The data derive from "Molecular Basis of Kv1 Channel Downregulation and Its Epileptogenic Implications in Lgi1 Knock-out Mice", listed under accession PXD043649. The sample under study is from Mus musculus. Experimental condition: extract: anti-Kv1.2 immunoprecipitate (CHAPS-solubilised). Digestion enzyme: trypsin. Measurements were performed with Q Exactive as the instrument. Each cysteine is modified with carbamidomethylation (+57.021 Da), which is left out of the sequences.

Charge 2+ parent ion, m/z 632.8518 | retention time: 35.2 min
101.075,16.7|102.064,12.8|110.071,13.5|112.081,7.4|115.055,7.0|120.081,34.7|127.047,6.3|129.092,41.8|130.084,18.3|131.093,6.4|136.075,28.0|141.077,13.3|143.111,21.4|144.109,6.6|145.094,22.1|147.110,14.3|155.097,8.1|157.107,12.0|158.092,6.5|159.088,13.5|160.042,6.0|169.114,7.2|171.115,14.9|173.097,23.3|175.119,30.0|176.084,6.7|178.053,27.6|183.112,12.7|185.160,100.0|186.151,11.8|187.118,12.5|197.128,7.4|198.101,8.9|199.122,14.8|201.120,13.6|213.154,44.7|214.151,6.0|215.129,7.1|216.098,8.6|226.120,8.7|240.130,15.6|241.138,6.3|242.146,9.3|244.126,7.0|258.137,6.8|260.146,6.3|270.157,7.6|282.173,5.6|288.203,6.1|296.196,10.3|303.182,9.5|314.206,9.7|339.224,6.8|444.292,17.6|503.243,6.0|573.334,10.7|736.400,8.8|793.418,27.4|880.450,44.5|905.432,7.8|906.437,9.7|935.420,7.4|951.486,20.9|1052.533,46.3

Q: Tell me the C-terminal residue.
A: Arginine, i.e. R.

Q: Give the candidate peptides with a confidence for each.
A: LVTASGYEGVLR
Est. probability: 99%

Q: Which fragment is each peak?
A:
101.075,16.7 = ?|102.064,12.8 = ?|110.071,13.5 = ?|112.081,7.4 = ?|115.055,7.0 = ?|120.081,34.7 = ?|127.047,6.3 = ?|129.092,41.8 = ?|130.084,18.3 = ?|131.093,6.4 = ?|136.075,28.0 = imm. Y|141.077,13.3 = ?|143.111,21.4 = ?|144.109,6.6 = ?|145.094,22.1 = ?|147.110,14.3 = ?|155.097,8.1 = ?|157.107,12.0 = y1-H2O|158.092,6.5 = y1-NH3|159.088,13.5 = ?|160.042,6.0 = ?|169.114,7.2 = ?|171.115,14.9 = ?|173.097,23.3 = ?|175.119,30.0 = y1|176.084,6.7 = ?|178.053,27.6 = ?|183.112,12.7 = ?|185.160,100.0 = ?|186.151,11.8 = ?|187.118,12.5 = ?|197.128,7.4 = ?|198.101,8.9 = ?|199.122,14.8 = ?|201.120,13.6 = ?|213.154,44.7 = ?|214.151,6.0 = ?|215.129,7.1 = ?|216.098,8.6 = internal ASG|226.120,8.7 = ?|240.130,15.6 = ?|241.138,6.3 = ?|242.146,9.3 = ?|244.126,7.0 = ?|258.137,6.8 = ?|260.146,6.3 = ?|270.157,7.6 = ?|282.173,5.6 = ?|288.203,6.1 = y2|296.196,10.3 = b3-H2O|303.182,9.5 = ?|314.206,9.7 = b3|339.224,6.8 = ?|444.292,17.6 = y4|503.243,6.0 = ?|573.334,10.7 = y5|736.400,8.8 = y6|793.418,27.4 = y7|880.450,44.5 = y8|905.432,7.8 = ?|906.437,9.7 = ?|935.420,7.4 = ?|951.486,20.9 = y9|1052.533,46.3 = y10

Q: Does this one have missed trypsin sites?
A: No site was missed.